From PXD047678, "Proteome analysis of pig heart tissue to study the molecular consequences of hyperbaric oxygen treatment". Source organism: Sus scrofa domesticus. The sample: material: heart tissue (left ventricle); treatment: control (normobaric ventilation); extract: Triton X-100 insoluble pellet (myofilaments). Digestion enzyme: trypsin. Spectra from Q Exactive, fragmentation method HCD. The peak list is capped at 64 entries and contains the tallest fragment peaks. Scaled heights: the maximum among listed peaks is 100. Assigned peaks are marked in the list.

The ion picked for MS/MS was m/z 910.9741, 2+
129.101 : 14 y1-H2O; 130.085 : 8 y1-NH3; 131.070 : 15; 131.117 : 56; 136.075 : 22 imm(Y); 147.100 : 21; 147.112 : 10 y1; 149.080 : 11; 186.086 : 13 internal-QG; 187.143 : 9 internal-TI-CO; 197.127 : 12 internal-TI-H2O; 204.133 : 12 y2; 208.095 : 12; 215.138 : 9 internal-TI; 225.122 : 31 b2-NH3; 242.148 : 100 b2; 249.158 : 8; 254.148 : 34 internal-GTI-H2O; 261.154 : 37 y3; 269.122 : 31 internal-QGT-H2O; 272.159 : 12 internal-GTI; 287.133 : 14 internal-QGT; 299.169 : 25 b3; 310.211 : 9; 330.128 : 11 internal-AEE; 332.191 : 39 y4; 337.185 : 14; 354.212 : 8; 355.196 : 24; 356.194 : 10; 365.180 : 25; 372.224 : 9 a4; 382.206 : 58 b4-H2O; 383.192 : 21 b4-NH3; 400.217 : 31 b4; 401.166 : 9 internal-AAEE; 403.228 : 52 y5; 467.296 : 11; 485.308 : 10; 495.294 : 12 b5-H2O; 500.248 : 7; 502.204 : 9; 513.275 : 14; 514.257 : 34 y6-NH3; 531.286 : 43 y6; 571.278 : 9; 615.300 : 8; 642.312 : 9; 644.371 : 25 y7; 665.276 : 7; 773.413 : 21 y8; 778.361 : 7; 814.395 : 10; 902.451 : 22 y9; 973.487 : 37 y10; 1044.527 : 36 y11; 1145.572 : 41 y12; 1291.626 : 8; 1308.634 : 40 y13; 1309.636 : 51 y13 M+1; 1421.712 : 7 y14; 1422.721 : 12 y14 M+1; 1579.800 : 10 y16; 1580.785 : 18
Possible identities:
1. LQGTIYTAAEEIQAAGGK [0.99]
PTMs: none
Chemical formula: C79H129N21O28
Calculated monoisotopic mass: 1819.9316 Da
Precursor error: +1.1 ppm
Explained intensity: 75%
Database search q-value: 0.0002
Residues the ladder does not order: L1-Q2